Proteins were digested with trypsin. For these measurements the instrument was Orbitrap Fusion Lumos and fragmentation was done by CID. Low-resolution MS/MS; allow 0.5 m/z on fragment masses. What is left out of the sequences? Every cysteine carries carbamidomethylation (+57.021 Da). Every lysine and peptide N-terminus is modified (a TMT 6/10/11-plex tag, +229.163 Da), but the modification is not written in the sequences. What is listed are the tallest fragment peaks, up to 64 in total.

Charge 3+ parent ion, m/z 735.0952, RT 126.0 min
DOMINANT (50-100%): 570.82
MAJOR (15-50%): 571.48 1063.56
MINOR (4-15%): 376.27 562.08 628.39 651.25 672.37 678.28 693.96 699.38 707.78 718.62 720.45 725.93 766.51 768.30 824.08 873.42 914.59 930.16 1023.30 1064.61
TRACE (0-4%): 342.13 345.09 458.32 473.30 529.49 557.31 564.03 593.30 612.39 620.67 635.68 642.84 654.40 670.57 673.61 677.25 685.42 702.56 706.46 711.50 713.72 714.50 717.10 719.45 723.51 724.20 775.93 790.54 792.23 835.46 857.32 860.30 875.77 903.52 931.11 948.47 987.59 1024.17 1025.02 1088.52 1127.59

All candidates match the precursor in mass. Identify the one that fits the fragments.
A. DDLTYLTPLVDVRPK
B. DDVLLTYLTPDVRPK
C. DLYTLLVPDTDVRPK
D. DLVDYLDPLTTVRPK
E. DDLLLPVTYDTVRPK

D
b and y ions with a match: 5 for A, 7 for B, 11 for C, 17 for D and 7 for E.

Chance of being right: 99%
Explained peaks: 570.82 y8 2+, 1063.56 b7, 672.37 b4, 766.51 y11 2+, 1064.61 b7 isotope, 824.08 y12 2+, 930.16 y14 2+, 914.59 b14 2+, 376.27 y1, 835.46 b5, 473.30 y2, 557.31 b3, 948.47 b6, 711.50 y4-NH3, 654.40 b4-H2O, 612.39 y3-NH3, 458.32 b2